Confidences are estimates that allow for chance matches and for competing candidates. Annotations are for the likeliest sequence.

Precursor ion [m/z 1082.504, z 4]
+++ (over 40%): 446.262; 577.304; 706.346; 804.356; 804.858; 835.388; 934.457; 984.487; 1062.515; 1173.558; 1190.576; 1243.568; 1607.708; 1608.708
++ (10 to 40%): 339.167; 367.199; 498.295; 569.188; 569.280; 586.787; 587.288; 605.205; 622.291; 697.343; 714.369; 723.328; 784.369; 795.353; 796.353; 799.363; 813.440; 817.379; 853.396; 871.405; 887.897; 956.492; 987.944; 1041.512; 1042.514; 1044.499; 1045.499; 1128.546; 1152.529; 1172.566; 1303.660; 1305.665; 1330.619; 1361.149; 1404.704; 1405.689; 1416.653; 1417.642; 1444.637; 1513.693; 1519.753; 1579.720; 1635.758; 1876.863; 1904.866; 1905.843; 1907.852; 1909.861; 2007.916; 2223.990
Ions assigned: y4 446.262, y5 +M 577.304, y6 +E 706.346, y7 +E 835.388, y8 +V 934.457, y9 +Q 1062.515, y10 +Q 1190.576, y11 +I 1303.660, y12 +T 1404.704, y17 1907.852, b5 569.280, b6 +Q 697.343, b7 +S 784.369, b8 +S 871.405, b9 +L 984.487, b10 +G 1041.512, b11 +S 1128.546, b12 +D 1243.568, b12++ 622.291, b14 +SN 1444.637, b15 +Y 1607.708, b15++ 804.356, b18 +PSI 1904.866, y7-H2O 817.379, y9-H2O 1044.499, y9-NH3 1045.499, y10-H2O 1172.566, y10-NH3 1173.558, y10-H2O++ 586.787, b8-H2O 853.396, b15-H2O++ 795.353, b19-NH3++ 987.944, b22-NH3++ 1152.529, a9 956.492, a14 1416.653, a15 1579.720, internal PSISL 498.295, y10-H2O++ isotope 587.288, b15++ isotope 804.858, b10 isotope 1042.514, b15 isotope 1608.708
Shortlist:
1. RNPSNQSSLGSDSNYPSISLSEVGDTDDTIQQVEEMGIEK	0.99
Modified residues: none | Elemental formula: C177H284N50O74S | Source protein: Unconventional myosin-Vb (myo5b, A0A8M9P3E4) | Location: 1097-1136 | Order not fixed by the main ion series: R1-N5, S13-N14, P16-I18, S19-V23, G24-D28, G37-K40

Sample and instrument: Sample from Danio rerio. The proteins underwent trypsin digestion. Which fragmentation method? HCD.